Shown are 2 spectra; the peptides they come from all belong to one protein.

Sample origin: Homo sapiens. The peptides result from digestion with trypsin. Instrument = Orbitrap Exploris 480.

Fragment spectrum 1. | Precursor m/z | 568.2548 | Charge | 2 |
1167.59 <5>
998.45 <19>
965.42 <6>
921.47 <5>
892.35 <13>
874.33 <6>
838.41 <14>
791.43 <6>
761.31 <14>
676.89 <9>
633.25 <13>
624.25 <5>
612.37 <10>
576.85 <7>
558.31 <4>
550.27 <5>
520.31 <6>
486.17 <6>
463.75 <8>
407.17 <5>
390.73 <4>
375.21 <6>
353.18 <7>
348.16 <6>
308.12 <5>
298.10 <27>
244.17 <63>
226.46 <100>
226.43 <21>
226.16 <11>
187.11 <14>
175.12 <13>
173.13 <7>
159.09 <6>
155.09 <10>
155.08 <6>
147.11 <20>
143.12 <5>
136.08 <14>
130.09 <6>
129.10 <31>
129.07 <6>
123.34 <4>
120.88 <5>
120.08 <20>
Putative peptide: HC[Carbamidomethyl]STFQMPK
Probability: 99%
Labelled peaks: F immonium = 120.08; y1-H2O = 129.10; y1-NH3 = 130.09; y1 = 147.11; y2-H2O = 226.16; y2 = 244.17; b2 = 298.10; b5-H2O²⁺ = 308.12; y3 = 375.21; b4 = 486.17; b5 = 633.25; b6 = 761.31; y7 = 838.41; b7-H2O = 874.33; b7 = 892.35; y8 = 998.45

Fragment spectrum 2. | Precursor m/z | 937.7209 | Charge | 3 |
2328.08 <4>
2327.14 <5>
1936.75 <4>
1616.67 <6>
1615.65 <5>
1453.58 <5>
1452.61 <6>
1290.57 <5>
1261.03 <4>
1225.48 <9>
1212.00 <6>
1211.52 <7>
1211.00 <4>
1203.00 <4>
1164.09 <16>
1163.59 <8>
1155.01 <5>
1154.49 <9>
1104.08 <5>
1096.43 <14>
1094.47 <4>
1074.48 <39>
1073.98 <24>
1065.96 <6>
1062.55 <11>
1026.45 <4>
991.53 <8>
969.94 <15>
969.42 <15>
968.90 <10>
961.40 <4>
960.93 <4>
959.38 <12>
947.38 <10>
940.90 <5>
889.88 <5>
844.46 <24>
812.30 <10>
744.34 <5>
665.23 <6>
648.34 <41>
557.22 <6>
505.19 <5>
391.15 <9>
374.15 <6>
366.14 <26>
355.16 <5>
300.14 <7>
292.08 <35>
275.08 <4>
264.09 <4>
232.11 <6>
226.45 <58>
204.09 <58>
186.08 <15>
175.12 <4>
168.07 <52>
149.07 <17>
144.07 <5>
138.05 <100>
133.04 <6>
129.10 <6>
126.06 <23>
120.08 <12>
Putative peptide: MC[Carbamidomethyl]VNC[Carbamidomethyl]PLGTYYNLEHFTC[Carbamidomethyl]ESC[Carbamidomethyl]R
Probability: 99%
Labelled peaks: F immonium = 120.08; C(cam) immonium = 133.04; y1 = 175.12; a2 = 264.09; b2 = 292.08; internal-C[Carbamidomethyl]VN = 374.15; b3 = 391.15; b4 = 505.19; b5 = 665.23; y6 = 812.30; y13²⁺ = 889.88; y7 = 959.38; y15²⁺ = 968.90; y17²⁺ = 1073.98; y17²⁺ iso1 = 1074.48; y8 = 1096.43; y19²⁺ = 1211.00; y9 = 1225.48; y11 = 1452.61; y12 = 1615.65

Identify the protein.
Sushi, von Willebrand factor type A, EGF and pentraxin domain-containing protein 1 (SVEP1, Q4LDE5).